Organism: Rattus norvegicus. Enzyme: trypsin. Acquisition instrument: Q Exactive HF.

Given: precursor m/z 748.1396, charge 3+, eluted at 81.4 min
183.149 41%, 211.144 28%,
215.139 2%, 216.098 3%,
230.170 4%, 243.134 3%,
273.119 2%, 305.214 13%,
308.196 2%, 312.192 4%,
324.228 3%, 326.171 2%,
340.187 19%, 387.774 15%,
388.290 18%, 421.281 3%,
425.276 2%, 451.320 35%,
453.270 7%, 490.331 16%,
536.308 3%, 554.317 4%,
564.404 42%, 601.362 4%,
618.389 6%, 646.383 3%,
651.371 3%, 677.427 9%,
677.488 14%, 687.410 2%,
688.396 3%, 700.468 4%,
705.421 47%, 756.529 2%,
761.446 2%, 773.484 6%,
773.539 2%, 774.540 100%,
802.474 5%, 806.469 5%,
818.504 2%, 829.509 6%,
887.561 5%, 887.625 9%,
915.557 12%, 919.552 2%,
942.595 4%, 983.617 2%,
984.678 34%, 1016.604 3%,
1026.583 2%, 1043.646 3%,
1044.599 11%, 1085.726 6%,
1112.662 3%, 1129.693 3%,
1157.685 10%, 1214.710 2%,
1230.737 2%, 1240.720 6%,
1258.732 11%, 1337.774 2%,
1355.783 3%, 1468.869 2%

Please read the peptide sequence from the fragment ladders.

A neutral mass of 2241.397 Da follows from the precursor at m/z 748.1396 with charge 3+.

y ladder from the C-terminus, baseline water + proton = 19.018:
y1 451.320: +432.302 = K(+304.21)
y2 564.404: +113.084 = L/I
y3 677.488: +113.084 = L/I
y4 774.540: +97.052 = P
y5 887.625: +113.085 = L/I
y6 984.678: +97.053 = P
y7 1085.726: +101.048 = T
From the last y ion to the intact peptide (MH+): 1156.68 = an unread stretch

b series, read from the N-terminus, beginning at a proton (1.007):
b2 216.098: +215.091 = perhaps N + T, or Q + S (order unknown)
b3 273.119: +57.021 = G
b4 705.421: +432.302 = K(+304.21)
b5 802.474: +97.053 = P
b6 915.557: +113.083 = L/I
b7 1044.599: +129.042 = E
b8 1157.685: +113.086 = L/I
b9 1258.732: +101.047 = T
b10 1355.783: +97.051 = P
b11 1468.869: +113.086 = L/I

Sequence with mass gaps: {215.091}GK[TMTpro]PLELTPLPLLK[TMTpro]. I and L are not distinguished.

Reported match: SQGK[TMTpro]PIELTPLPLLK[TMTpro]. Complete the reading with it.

SQ weighs 215.091, for the gap of 215.091.
Whole peptide: calculated 2241.396 Da, measured 2241.397.

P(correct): 0.99
Fragment annotation: 183.149 PI-CO internal, 211.144 PI internal, 215.139 LT internal, 216.098 b_2, 243.134 IE internal, 273.119 b_3, 305.214 intact tag, 308.196 PLP internal, 312.192 LTP internal, 324.228 LPL internal, 340.187 PIE internal, 387.774 y_4++, 421.281 PLPL internal, 425.276 LTPL internal, 451.320 y_1, 453.270 PIEL internal, 490.331 GK[TMTpro] internal, 554.317 PIELT internal, 564.404 y_2, 618.389 QGK[TMTpro] internal, 651.371 PIELTP internal, 677.427 a_4, 677.488 y_3, 687.410 b_4-H2O, 688.396 b_4-NH3, 700.468 GK[TMTpro]PI internal, 705.421 b_4, 756.529 y_4-H2O, 774.540 y_4, 802.474 b_5, 887.561 a_6, 887.625 y_5, 915.557 b_6, 984.678 y_6, 1016.604 a_7, 1026.583 b_7-H2O, 1044.599 b_7, 1085.726 y_7, 1129.693 a_8, 1157.685 b_8, 1230.737 a_9, 1240.720 b_9-H2O, 1258.732 b_9, 1337.774 b_10-H2O, 1355.783 b_10, 1468.869 b_11